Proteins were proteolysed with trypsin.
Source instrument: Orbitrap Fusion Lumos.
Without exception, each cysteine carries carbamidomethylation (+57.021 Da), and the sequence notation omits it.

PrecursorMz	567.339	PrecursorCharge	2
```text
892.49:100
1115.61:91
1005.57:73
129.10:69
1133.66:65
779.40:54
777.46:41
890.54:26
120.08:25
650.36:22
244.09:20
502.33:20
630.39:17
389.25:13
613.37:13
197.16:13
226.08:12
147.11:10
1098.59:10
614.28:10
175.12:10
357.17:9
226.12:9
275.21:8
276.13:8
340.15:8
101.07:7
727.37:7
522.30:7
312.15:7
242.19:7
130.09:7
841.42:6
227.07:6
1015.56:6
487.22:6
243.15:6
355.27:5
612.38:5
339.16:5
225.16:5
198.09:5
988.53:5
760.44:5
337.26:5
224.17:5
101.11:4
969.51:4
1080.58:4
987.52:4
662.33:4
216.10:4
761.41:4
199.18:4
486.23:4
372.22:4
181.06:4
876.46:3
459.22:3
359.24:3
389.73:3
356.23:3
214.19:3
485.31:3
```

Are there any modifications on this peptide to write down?
No modification to report.

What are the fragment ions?
175.12 y1, 359.24 y3, 522.30 y4, 650.36 y5, 779.40 y6, 892.49 y7, 1005.57 y8, 242.19 b2, 355.27 b3, 224.17 b2-H2O, 225.16 b2-NH3, 337.26 b3-H2O, 101.11 a1, 214.19 a2, 1133.66 precursor, 101.07 immonium Q

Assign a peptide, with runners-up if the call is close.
{"KLIEQYALR": 0.99}
Looks chimeric with: QDIKNQIFK (2+, m/z 567.32): 147.11 y1, 244.09 b2, 357.17 b3, 727.37 b6, 777.46 y6, 890.54 y7, 987.52 b8